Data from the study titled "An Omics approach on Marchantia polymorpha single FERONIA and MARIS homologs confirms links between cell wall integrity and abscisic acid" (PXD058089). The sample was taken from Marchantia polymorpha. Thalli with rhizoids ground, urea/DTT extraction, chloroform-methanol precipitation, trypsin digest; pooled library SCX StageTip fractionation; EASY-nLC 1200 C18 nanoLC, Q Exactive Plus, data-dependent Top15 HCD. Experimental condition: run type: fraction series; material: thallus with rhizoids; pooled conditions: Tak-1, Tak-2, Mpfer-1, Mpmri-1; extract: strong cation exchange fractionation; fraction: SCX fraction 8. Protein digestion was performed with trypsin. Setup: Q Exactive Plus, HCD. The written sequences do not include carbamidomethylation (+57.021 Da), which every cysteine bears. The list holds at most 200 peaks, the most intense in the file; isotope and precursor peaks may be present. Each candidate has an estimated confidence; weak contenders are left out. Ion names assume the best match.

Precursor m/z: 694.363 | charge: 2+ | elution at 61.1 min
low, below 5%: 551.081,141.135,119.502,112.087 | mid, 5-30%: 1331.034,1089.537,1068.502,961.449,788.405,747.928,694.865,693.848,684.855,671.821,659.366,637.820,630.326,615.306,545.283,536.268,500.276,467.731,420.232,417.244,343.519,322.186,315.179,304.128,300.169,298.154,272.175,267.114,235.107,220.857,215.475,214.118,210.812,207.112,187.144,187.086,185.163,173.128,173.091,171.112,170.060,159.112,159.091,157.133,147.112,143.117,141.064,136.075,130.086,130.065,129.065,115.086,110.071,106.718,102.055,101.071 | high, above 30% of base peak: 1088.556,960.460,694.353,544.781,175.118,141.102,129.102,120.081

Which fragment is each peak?
y1 +R	175.118
y3 +LE	417.244
y5 +LE	659.366
y6 +E	788.405
y8 +GD	960.460
y9 +K	1088.556
y9++	544.781
y10++ +W	637.820
b2 +IW	300.169
y9-NH3++	536.268
a2	272.175
internal-WK	315.179
imm. E	102.055
imm. R-NH3	112.087
imm. W	159.091
y9++ isotope	545.283

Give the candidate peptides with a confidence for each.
{"IWKGDELELER": 0.99}

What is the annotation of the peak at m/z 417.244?
What appears at m/z 417.244 is y3, namely the last 3 residues (LER), charge 1+.

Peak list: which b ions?
b2.